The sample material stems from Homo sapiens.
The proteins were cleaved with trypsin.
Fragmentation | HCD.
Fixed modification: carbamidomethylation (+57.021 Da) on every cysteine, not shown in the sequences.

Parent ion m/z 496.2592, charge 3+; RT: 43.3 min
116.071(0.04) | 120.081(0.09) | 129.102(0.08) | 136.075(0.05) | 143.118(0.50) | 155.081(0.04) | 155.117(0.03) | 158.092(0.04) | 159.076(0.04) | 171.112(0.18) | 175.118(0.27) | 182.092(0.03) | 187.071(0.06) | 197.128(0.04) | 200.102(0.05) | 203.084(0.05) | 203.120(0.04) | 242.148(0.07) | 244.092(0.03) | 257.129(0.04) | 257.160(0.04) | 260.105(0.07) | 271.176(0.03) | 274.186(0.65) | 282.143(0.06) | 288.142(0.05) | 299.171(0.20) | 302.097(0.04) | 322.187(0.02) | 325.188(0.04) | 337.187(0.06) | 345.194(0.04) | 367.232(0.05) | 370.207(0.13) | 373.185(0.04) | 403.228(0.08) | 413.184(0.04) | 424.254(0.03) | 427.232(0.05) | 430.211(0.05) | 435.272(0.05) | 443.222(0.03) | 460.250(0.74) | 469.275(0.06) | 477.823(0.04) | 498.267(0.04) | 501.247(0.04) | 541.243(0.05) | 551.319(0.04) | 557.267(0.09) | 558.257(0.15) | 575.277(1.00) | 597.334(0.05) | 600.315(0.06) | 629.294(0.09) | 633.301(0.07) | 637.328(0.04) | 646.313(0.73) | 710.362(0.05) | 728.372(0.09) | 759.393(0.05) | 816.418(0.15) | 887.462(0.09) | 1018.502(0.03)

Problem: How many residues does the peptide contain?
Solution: The peptide is 15 residues long.

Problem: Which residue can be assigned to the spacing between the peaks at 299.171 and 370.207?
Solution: Difference 71.036, in line with alanine (A) (residue mass 71.037).

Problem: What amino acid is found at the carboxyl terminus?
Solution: R, arginine.

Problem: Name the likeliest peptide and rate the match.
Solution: GLQAVMAGLAN(+0.98)GEVR
Estimated confidence: 99%
Close rivals: none found

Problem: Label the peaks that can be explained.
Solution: a2 143.118, y1-NH3 158.092, int(AN(+0.98)-CO) 159.076, b2 171.112, y1 175.118, int(AN(+0.98)) 187.071, int(QA) 200.102, int(MA) 203.084, int(LQ) 242.148, int(AN(+0.98)G) 244.092, y2-NH3 257.160, int(MAG) 260.105, a3 271.176, y2 274.186, b3-NH3 282.143, y5^2+ 288.142, b3 299.171, int(N(+0.98)GE) 302.097, b4 370.207, y3 403.228, int(QAVM) 430.211, y4-NH3 443.222, y4 460.250, b5 469.275, y5-H2O 557.267, y5 575.277, b6 600.315, y6 646.313, b8-H2O 710.362, b8 728.372, y7 759.393, y8 816.418, y9 887.462, y10 1018.502

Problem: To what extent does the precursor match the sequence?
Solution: The theoretical value, m/z 496.2609, yields a relative error of -3.5 ppm.

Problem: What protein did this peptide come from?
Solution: BBSome complex member BBS1 (BBS1, Q8NFJ9), residues 342 to 356.